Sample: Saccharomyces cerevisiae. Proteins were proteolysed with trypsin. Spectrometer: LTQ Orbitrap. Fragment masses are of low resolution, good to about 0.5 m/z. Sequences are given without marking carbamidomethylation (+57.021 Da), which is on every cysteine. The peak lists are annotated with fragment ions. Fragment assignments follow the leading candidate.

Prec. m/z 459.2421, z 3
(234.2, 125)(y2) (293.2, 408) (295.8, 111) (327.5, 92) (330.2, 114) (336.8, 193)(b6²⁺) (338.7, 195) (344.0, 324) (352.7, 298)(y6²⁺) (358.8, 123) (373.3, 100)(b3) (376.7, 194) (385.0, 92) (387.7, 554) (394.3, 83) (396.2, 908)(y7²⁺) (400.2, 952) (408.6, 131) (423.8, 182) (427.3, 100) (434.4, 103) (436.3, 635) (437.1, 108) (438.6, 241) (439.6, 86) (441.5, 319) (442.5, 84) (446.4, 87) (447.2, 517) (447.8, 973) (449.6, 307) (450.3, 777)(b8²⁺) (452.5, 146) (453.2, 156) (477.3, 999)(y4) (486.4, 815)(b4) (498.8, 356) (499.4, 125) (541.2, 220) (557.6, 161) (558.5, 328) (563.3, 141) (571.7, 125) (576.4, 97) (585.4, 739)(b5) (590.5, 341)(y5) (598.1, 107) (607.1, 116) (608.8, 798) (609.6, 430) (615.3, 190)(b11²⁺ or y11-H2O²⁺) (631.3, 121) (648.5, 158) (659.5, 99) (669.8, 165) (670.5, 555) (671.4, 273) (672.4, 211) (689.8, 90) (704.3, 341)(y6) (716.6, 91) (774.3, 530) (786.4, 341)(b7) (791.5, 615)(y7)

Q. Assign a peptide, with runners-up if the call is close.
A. KEDIVSNINESK
Estimated confidence: confident

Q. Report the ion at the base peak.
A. m/z 477.3 is y4: the last 4 residues (NESK), charge 1+.

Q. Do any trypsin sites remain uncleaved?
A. 1 missed, following K1.